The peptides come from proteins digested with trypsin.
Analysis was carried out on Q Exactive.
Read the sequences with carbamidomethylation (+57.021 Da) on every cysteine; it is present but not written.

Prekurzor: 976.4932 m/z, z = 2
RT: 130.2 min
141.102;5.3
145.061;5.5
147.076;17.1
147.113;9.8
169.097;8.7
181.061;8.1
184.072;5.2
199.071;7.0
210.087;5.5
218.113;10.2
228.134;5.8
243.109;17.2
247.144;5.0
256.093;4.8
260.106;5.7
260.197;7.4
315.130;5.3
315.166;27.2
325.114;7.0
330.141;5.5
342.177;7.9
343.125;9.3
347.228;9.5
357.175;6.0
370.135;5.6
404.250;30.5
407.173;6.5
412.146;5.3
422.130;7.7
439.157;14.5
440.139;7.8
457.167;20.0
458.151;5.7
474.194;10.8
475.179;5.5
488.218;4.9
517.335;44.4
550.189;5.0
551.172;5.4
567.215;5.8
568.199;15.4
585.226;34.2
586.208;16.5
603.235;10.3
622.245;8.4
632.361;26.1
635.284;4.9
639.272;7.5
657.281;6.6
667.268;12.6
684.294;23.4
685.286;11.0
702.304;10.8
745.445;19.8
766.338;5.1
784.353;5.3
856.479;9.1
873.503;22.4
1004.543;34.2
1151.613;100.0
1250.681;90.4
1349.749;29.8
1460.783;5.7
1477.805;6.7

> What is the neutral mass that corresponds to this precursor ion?
1950.972 Da, where the mass equals 2 times (m/z − 1.00728).

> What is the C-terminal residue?
K, that is, lysine.

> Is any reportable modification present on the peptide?
No modifications to list.

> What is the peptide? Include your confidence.
- ESGSNQVVFMQLDLGSLK - very high

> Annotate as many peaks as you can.
| m/z | ion |
|---|---|
| 147.113 | y1+ |
| 260.197 | y2+ |
| 347.228 | y3+ |
| 404.250 | y4+ |
| 517.335 | y5+ |
| 632.361 | y6+ |
| 745.445 | y7+ |
| 873.503 | y8+ |
| 1004.543 | y9+ |
| 1151.613 | y10+ |
| 1250.681 | y11+ |
| 1349.749 | y12+ |
| 1477.805 | y13+ |
| 475.179 | b5+ |
| 603.235 | b6+ |
| 702.304 | b7+ |
| 856.479 | y8-NH3+ |
| 1460.783 | y13-NH3+ |
| 199.071 | b2-H2O+ |
| 256.093 | b3-H2O+ |
| 343.125 | b4-H2O+ |
| 457.167 | b5-H2O+ |
| 458.151 | b5-NH3+ |
| 585.226 | b6-H2O+ |
| 586.208 | b6-NH3+ |
| 684.294 | b7-H2O+ |
| 784.353 | b8-NH3+ |
| 145.061 | SG internal |
| 228.134 | QV internal |
| 243.109 | NQ internal |
| 247.144 | VF internal |
| 260.106 | MQ internal |
| 330.141 | SNQ internal |
| 342.177 | NQV internal |
| 357.175 | QLD internal |
| 407.173 | FMQ internal |
| 488.218 | MQLD internal |

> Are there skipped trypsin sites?
The peptide contains none.